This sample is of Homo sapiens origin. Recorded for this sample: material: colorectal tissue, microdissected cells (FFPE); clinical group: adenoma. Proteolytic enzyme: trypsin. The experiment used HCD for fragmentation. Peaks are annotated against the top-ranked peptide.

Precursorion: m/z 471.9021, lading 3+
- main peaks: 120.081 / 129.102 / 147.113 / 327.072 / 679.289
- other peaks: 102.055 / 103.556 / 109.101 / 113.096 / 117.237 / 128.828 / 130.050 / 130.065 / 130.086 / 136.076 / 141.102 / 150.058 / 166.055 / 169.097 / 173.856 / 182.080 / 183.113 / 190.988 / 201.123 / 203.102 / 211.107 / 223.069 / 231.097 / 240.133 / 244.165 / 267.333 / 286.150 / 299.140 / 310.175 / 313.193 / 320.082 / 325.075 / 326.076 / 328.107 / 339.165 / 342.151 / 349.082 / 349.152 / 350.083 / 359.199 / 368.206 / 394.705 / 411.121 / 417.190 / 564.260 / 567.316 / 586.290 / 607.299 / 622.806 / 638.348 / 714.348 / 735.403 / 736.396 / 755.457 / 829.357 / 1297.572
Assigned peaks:
- 147.113: y1 +K
- 310.175: y2 +Y
- 567.316: y4 +EK
- 638.348: y5 +A
- 735.403: y6 +P
- 368.206: y6²⁺
- 286.150: b2 +RE
- 417.190: b3 +M
- 564.260: b4 +F
- 679.289: b5 +D
- 129.102: y1-H2O
- 130.086: y1-NH3
- 359.199: y6-H2O²⁺
- 829.357: b7-H2O
- 102.055: imm. E
- 120.081: imm. F
- 136.076: imm. Y
First choice: REMFDPAEKYK (99%)
Modified residues: none | Elemental formula: C63H96N16O19S | Theoretical neutral mass: 1412.6758 Da | Precursor error: +6.1 ppm | Bonds covered: 8 of 10 | From protein: Caspase-6 (CASP6, P55212) | Location: 28-38 | Protein's organism: Homo sapiens | Measured neutral mass: 1412.684 Da | Residues the ladder does not order: R1-E2, E8-K9